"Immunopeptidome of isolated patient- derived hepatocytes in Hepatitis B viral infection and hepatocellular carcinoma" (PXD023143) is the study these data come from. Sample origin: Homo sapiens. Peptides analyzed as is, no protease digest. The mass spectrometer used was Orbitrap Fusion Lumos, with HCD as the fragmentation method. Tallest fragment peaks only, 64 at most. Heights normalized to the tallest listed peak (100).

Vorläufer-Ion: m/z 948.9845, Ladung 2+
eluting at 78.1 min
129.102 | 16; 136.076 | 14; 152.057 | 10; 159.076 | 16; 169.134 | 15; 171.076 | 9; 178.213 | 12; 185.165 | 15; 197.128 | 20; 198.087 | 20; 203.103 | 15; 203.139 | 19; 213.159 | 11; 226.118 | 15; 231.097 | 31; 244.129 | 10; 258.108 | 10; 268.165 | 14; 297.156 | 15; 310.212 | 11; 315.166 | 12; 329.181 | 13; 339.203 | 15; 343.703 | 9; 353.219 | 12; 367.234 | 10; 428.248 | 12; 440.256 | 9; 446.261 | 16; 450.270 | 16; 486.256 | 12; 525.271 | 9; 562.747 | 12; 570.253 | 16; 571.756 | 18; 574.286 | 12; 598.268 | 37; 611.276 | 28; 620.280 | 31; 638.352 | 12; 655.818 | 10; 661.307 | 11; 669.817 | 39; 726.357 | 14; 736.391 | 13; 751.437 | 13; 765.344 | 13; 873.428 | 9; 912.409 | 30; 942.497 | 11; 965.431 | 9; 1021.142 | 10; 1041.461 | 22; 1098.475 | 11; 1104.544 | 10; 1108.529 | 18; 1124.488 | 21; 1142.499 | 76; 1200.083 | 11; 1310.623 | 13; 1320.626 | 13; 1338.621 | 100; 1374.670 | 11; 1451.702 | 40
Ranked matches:
#1 TEFGYKGEETPVIVGSAL: secure, 99%
Elemental formula: C86H133N19O29; Monoisotopic mass: 1895.9517 Da; Explained intensity: 62%; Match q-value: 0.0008
Fragment matches: y2 (203.139); y5 (446.261); b2 (231.097); b8 (912.409); b9 (1041.461); b10 (1142.499); b10^2 (571.756); b11^2 (620.280); b12 (1338.621); b12^2 (669.817); b13 (1451.702); y4-H2O (329.181); y5-H2O (428.248); b10-H2O (1124.488); b10-H2O^2 (562.747); b11-H2O^2 (611.276); b12-NH3^2 (661.307); a2 (203.103); a12 (1310.623); internal SA (159.076); internal PV-CO (169.134); internal VI-CO (185.165); internal PV (197.128); internal VI (213.159); internal VGS-H2O (226.118); internal VGS (244.129); internal KGE-H2O (297.156); internal PVI (310.212); internal KGE (315.166); imm Y (136.076)